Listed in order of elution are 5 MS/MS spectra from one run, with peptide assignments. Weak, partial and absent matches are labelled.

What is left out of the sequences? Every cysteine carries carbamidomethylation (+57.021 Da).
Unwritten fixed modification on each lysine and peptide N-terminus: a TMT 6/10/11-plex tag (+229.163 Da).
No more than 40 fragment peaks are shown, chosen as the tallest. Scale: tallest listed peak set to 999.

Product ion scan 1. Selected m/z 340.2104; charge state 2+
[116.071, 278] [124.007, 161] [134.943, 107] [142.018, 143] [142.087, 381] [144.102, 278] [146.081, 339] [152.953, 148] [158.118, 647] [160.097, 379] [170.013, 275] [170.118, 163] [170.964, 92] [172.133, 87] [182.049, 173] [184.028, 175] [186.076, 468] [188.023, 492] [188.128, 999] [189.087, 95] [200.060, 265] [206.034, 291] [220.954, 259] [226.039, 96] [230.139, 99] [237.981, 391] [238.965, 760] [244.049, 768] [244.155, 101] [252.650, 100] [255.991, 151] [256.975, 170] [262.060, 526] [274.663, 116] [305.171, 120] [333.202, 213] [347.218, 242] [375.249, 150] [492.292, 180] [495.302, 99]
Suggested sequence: unassigned

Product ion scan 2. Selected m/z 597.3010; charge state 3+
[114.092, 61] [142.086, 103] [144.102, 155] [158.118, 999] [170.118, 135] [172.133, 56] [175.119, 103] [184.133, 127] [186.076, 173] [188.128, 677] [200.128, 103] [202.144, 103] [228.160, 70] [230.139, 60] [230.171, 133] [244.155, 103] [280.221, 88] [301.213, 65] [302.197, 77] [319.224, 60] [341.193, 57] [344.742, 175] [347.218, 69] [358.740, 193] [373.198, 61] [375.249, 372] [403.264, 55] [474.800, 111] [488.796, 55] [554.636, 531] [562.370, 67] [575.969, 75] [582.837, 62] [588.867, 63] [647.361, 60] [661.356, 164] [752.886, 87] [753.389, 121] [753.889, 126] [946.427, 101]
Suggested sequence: KEPYSEEM[Oxidation]M[Oxidation]R
Posterior probability: 0.90
Assignments:
[114.092, 61] [unknown] [142.086, 103] [unknown] [144.102, 155] [unknown] [158.118, 999] [unknown] [170.118, 135] [unknown] [172.133, 56] [unknown] [175.119, 103] [y1] [184.133, 127] [unknown] [186.076, 173] [unknown] [188.128, 677] [unknown] [200.128, 103] [unknown] [202.144, 103] [unknown] [228.160, 70] [unknown] [230.139, 60] [unknown] [230.171, 133] [cleaved tag] [244.155, 103] [unknown] [280.221, 88] [unknown] [301.213, 65] [unknown] [302.197, 77] [unknown] [319.224, 60] [unknown] [341.193, 57] [unknown] [344.742, 175] [unknown] [347.218, 69] [unknown] [358.740, 193] [b2^2] [373.198, 61] [unknown] [375.249, 372] [unknown] [403.264, 55] [unknown] [474.800, 111] [unknown] [488.796, 55] [b4^2] [554.636, 531] [unknown] [562.370, 67] [unknown] [575.969, 75] [precursor-CH4SO^3] [582.837, 62] [unknown] [588.867, 63] [unknown] [647.361, 60] [unknown] [661.356, 164] [b7^2] [752.886, 87] [unknown] [753.389, 121] [unknown] [753.889, 126] [unknown] [946.427, 101] [unknown]

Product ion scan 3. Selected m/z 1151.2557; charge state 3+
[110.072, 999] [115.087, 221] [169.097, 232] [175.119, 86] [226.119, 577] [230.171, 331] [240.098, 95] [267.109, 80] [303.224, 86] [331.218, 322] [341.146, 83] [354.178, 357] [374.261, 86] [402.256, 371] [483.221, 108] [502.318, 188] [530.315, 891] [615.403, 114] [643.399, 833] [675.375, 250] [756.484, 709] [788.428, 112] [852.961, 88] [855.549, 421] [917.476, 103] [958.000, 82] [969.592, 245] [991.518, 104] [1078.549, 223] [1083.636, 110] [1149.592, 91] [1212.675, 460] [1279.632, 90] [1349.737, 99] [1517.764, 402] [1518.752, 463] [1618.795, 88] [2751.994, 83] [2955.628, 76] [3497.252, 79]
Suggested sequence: no reliable match

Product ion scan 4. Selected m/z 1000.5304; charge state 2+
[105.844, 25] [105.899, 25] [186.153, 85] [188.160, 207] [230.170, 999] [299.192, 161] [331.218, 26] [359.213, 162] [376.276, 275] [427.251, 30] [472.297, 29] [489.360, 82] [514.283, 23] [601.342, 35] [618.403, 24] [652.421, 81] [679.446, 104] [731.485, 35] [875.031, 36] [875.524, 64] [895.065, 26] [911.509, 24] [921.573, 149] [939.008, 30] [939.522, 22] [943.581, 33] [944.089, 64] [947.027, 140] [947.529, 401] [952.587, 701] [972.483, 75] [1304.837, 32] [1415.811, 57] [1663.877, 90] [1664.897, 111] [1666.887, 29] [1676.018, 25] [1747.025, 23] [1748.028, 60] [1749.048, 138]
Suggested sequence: no reliable match

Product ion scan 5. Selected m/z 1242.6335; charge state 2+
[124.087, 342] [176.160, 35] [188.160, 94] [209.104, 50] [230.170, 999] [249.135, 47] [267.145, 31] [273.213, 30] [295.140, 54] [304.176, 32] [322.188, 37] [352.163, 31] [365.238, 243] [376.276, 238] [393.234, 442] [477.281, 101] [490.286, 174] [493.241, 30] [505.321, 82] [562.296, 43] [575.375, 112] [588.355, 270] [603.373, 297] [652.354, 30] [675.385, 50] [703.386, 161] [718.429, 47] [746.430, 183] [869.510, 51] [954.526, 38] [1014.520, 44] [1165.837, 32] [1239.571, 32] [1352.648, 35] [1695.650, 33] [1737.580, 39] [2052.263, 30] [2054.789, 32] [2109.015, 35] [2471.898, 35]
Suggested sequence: no reliable match

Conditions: The analysed material came from Mus musculus. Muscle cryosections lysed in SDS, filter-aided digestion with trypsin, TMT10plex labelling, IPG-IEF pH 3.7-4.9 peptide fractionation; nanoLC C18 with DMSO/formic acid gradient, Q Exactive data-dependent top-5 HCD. The sample: strain: C57BL/6 background; material: tibialis anterior muscle; health: mixed: healthy and Duchenne muscular dystrophy models; time: 16 weeks of age; multiplexed genotypes: wild type, mdx, mdx52 (3 mice each); fraction: IEF fraction 67. Protein cleavage by trypsin. Setup: Q Exactive, HCD.